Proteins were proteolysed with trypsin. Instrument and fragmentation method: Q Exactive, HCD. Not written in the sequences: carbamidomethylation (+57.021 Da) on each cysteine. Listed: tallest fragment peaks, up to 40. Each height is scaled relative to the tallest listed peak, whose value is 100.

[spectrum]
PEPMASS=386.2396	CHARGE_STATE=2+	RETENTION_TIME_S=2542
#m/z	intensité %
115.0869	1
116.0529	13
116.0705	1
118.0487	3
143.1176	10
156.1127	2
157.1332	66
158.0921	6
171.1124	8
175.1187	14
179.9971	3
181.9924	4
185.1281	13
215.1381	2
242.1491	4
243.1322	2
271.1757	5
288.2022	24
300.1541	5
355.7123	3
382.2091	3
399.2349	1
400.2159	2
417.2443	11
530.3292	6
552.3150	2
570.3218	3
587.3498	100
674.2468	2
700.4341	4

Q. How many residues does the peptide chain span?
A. Residue count: 7.

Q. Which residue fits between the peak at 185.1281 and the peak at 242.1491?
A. Difference 57.0210, in line with glycine (G) (residue mass 57.0215).

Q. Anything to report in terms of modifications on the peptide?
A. The answer is no.

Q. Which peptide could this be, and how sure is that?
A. {"ALGLELR": "secure, 99%"}

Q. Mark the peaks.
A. [(143.1176, "internal-LG-CO"), (157.1332, "a2"), (158.0921, "y1-NH3"), (171.1124, "internal-LG"), (175.1187, "y1"), (185.1281, "b2"), (215.1381, "internal-LE-CO"), (242.1491, "b3"), (243.1322, "internal-LE"), (271.1757, "y2-NH3"), (288.2022, "y2"), (300.1541, "internal-GLE"), (399.2349, "y3-H2O"), (400.2159, "y3-NH3"), (417.2443, "y3"), (530.3292, "y4"), (570.3218, "y5-NH3"), (587.3498, "y5"), (700.4341, "y6")]

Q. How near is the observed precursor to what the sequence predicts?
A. The calculated m/z comes out at 386.2398, for an error of -0.5 ppm.

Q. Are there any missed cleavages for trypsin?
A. Missed cleavages: none.

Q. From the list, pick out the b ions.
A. b2 and b3.